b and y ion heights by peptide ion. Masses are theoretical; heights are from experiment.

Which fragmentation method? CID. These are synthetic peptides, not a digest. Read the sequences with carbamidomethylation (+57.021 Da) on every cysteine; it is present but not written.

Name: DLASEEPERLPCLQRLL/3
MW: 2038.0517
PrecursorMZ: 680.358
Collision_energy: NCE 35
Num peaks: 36
201.147 80 y3++
229.118 90 b2
245.186 50 y2
300.155 60 b3
321.719 10 y5++
387.187 50 b4
401.287 40 y3
450.260 140 y7++
506.802 40 y8++
514.238 110 b9++
516.230 60 b5
529.346 70 y4
570.780 110 b10++
584.853 50 y9++
619.307 80 b11++
642.430 290 y5
645.273 260 b6
649.374 170 y10++
697.900 699 y11++
699.322 90 b12++
742.325 40 b7
755.864 60 b13++
762.422 440 y12++
802.460 100 y6
819.893 60 b14++
826.943 340 y13++
870.459 679 y14++
871.368 160 b8
897.944 290 b15++
899.513 170 y7
905.978 999 y15++
954.486 180 b16++
962.520 40 y16++
1012.597 20 y8
1027.469 50 b9
1140.553 60 b10

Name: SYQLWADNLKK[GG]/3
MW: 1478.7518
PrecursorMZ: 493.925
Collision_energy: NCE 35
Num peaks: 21
251.103 170 b2
251.671 20 y3++
261.156 30 y1
308.692 30 y4++
366.206 70 y5++
379.161 150 b3
389.251 130 y2
401.725 270 y6++
502.335 60 y3
551.306 460 y8++
610.309 50 b10++
615.336 999 y9++
616.378 160 y4
678.325 80 b5
696.867 40 y10++
731.405 90 y5
749.362 20 b6
802.442 80 y6
864.389 10 b7
978.432 10 b8
988.521 20 y7

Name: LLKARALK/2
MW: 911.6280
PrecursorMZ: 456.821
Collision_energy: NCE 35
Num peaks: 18
147.113 70 y1
227.175 170 b2
260.197 40 y2
279.690 60 y5++
327.227 20 b6++
331.234 40 y3
343.737 999 y6++
355.270 20 b3
383.769 90 b7++
400.279 589 y7++
426.307 60 b4
487.335 90 y4
558.372 739 y5
582.409 50 b5
653.446 70 b6
686.467 929 y6
766.530 400 b7
799.551 60 y7

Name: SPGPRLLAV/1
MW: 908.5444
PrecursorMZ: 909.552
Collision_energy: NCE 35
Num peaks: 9
415.292 10 y4
495.267 310 b5
571.393 30 y5
608.352 120 b6
668.445 410 y6
721.436 160 b7
725.467 999 y7
792.473 689 b8
822.520 180 y8

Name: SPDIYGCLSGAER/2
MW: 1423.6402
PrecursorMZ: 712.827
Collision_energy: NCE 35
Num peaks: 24
300.119 200 b3
304.162 20 y2
375.199 20 y3
396.687 10 y7++
413.203 160 b4
432.220 140 y4
506.729 40 y9++
519.252 220 y5
563.271 20 y10++
576.266 170 b5
620.785 30 y11++
632.336 120 y6
633.288 50 b6
669.311 110 y12++
792.367 150 y7
793.319 60 b7
849.388 859 y8
906.403 90 b8
993.435 70 b9
1012.452 999 y9
1121.493 20 b11
1125.536 90 y10
1240.563 60 y11
1250.536 30 b12